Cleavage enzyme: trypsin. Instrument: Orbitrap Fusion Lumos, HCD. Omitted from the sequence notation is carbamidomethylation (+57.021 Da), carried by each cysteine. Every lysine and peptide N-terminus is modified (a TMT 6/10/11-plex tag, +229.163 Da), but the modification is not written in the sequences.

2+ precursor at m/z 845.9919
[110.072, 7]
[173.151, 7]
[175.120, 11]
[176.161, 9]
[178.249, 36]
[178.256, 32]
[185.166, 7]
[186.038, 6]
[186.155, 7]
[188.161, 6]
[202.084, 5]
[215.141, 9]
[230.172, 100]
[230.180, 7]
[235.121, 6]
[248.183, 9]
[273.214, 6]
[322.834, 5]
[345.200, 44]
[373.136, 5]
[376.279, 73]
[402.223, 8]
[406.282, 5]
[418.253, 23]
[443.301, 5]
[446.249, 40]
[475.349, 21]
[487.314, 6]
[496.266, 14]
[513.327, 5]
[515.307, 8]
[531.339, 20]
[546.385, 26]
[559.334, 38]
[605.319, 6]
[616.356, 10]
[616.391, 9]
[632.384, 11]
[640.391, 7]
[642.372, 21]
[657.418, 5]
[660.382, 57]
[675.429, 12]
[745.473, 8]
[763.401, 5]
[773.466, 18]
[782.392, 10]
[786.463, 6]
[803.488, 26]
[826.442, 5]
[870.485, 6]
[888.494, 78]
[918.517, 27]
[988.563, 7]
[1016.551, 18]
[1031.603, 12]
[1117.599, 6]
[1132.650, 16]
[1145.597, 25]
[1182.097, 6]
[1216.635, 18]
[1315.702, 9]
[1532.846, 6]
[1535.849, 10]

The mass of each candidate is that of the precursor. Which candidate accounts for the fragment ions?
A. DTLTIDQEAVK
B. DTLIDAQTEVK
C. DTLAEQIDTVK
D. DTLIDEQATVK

The peptide is DTLTIDQEAVK (A).

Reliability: near certain
Ion assignments:
mz,ion
215.141,int(TL)
230.172,tag ion
345.200,b1
373.136,int(DQE)
376.279,y1
418.253,a2
446.249,b2
475.349,y2
531.339,a3
546.385,y3
559.334,b3
632.384,a4
642.372,b4-H2O
657.418,y4-H2O
660.382,b4
675.429,y4
745.473,a5
773.466,b5
786.463,y5-NH3
803.488,y5
870.485,b6-H2O
888.494,b6
918.517,y6
988.563,a7
1016.551,b7
1031.603,y7
1117.599,a8
1132.650,y8
1145.597,b8
1216.635,b9
1315.702,b10